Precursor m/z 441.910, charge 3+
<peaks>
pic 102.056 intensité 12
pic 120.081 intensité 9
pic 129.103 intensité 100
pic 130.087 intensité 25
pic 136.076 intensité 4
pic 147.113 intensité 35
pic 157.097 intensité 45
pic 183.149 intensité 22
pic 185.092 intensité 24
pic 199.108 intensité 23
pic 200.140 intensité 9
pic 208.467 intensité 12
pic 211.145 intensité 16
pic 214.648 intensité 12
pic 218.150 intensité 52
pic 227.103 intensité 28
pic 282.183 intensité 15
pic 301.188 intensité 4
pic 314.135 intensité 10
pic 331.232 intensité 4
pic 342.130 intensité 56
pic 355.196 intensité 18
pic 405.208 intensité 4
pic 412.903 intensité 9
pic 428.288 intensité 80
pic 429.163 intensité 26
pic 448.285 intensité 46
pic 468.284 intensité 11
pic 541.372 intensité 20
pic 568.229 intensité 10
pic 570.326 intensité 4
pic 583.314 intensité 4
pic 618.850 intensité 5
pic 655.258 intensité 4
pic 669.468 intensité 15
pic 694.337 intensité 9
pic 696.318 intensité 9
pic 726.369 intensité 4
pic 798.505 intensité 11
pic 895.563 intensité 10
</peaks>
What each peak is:
- y1 +K, 147.113
- y2 +A, 218.150
- y3 +I, 331.232
- y4 +P, 428.288
- y4++, 214.648
- y5 +L, 541.372
- y6 +K, 669.468
- y7 +E, 798.505
- y8 +P, 895.563
- y8++, 448.285
- y10++ +ED, 570.326
- y11++ +P, 618.850
- y11+++, 412.903
- b2 +SP, 185.092
- b3 +E, 314.135
- b4 +D, 429.163
- b6 +PE, 655.258
- y1-H2O, 129.103
- y1-NH3, 130.087
- y2-H2O, 200.140
- a2, 157.097
- LP-CO internal, 183.149
- PE-CO internal, 199.108
- LP internal, 211.145
- PE internal, 227.103
- PIA internal, 282.183
- PED internal, 342.130
- PEK internal, 355.196
- PEKL internal, 468.284
- PEDPE internal, 568.229
- PEDPEK internal, 696.318
- E immonium, 102.056
Interpretation: SPEDPEKLPIAK
Confidence in the match: near certain, 99%
Modifications: none | Matched intensity: 94% | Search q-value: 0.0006 | Organism: Homo sapiens | Stretches of unproven order: none

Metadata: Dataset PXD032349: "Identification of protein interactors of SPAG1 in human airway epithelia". The sample derives from Homo sapiens. The digestion used trypsin. The measurements used Q Exactive HF as the mass spectrometer and HCD for fragmentation.